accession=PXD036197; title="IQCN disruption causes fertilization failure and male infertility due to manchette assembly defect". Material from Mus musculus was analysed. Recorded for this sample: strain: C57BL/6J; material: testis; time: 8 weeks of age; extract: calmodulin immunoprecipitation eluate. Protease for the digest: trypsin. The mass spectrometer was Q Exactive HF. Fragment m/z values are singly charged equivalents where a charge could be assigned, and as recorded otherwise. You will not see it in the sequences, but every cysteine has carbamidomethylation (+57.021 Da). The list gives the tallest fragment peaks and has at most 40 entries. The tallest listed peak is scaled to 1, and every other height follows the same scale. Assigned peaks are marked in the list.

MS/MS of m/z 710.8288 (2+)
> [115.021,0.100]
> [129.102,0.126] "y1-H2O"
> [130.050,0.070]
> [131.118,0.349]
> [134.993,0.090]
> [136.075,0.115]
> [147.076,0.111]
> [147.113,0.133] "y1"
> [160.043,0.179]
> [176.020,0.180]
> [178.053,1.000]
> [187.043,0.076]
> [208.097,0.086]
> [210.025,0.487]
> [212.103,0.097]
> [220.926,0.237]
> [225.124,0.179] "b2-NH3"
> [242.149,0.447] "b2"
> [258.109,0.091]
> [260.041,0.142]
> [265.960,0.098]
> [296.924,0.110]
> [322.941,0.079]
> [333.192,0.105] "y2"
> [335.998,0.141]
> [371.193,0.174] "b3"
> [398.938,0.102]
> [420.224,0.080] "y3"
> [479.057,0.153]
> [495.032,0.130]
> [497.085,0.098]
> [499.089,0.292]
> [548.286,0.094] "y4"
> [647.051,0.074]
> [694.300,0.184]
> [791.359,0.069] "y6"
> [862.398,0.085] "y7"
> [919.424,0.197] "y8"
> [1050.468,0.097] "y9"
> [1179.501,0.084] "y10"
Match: IQEMGANEQSWK, probability 0.99
Molecular formula: C60H93N17O21S; Calculated monoisotopic mass: 1419.6453 Da; Explained intensity: 28%; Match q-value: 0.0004; Residues the ladder does not order: I1-Q2, N7-E8